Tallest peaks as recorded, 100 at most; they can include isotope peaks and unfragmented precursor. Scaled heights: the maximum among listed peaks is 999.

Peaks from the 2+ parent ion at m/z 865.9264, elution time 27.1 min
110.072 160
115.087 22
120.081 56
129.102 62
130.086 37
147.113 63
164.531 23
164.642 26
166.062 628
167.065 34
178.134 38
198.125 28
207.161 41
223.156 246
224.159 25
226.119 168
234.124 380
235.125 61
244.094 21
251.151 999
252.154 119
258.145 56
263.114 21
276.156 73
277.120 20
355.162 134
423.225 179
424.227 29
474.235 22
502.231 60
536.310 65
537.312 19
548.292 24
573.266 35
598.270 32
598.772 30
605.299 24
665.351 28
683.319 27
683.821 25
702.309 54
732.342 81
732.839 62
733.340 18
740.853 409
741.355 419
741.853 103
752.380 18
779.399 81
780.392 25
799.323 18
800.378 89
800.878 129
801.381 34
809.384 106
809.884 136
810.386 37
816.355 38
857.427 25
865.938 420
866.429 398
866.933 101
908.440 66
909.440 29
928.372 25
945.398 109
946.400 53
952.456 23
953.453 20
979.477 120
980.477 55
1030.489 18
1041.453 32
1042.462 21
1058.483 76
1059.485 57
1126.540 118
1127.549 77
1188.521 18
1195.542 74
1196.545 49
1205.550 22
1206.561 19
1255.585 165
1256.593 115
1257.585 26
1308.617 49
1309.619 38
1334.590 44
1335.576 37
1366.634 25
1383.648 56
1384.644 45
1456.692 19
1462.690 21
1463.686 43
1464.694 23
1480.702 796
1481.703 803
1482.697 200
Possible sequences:
1) IHPQEFAENEIFEK 99%
Formula: C79H115N19O25
Theoretical neutral mass: 1729.8312 Da
Precursor error: +4.1 ppm
Matched intensity: 72%
Bond coverage: 13 of 13
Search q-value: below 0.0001
Source protein: Conserved hypothetical archaeal protein (MMP1070, Q6LYC1)
Organism: Methanococcus maripaludis
Observed mass: 1729.838 Da
Labelled peaks: 147.113 (y1) | 276.156 (y2) | 423.225 (y3) | 536.310 (y4) | 665.351 (y5) | 779.399 (y6) | 908.440 (y7) | 979.477 (y8) | 1126.540 (y9) | 1255.585 (y10) | 1383.648 (y11) | 1480.702 (y12) | 740.853 (y12^2+) | 809.384 (y13^2+) | 251.151 (b2) | 752.380 (b6) | 952.456 (b8) | 1195.542 (b10) | 598.270 (b10^2+) | 1308.617 (b11) | 129.102 (y1-18) | 130.086 (y1-17) | 258.145 (y2-18) | 683.319 (y11-18^2+) | 1462.690 (y12-18) | 1463.686 (y12-17) | 732.342 (y12-17^2+) | 800.378 (y13-18^2+) | 800.878 (y13-17^2+) | 223.156 (a2) | 198.125 (int. PQ-28) | 226.119 (int. PQ) | 244.094 (int. EN) | 277.120 (int. EF) | 355.162 (int. PQE) | 502.231 (int. PQEF) | 573.266 (int. PQEFA) | 702.309 (int. PQEFAE) | 110.072 (H immonium) | 120.081 (F immonium) | 224.159 (a2 isotope) | 252.154 (b2 isotope) | 424.227 (y3 isotope) | 537.312 (y4 isotope) | 598.772 (b10^2+ isotope) | 683.821 (y11-18^2+ isotope) | 732.839 (y12-17^2+ isotope) | 733.340 (y12-17^2+ 2nd isotope) | 741.355 (y12^2+ isotope) | 741.853 (y12^2+ 2nd isotope) | 801.381 (y13-17^2+ isotope) | 809.884 (y13^2+ isotope) | 810.386 (y13^2+ 2nd isotope) | 909.440 (y7 isotope) | 953.453 (b8 isotope) | 980.477 (y8 isotope) | 1127.549 (y9 isotope) | 1196.545 (b10 isotope) | 1256.593 (y10 isotope) | 1257.585 (y10 2nd isotope) | 1309.619 (b11 isotope) | 1384.644 (y11 isotope) | 1464.694 (y12-17 isotope) | 1481.703 (y12 isotope) | 1482.697 (y12 2nd isotope)

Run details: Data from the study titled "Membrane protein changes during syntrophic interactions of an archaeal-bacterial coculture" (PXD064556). Organisms in this study: Nitratidesulfovibrio vulgaris str. Hildenborough and Methanococcus maripaludis S2. Conditions of this sample: treatment: monoculture; material: whole cells; medium: CCMA medium, anaerobic, 37 °C; time: stationary phase. Digestion protease: trypsin. MS/MS on Orbitrap Exploris 480, fragmentation by HCD.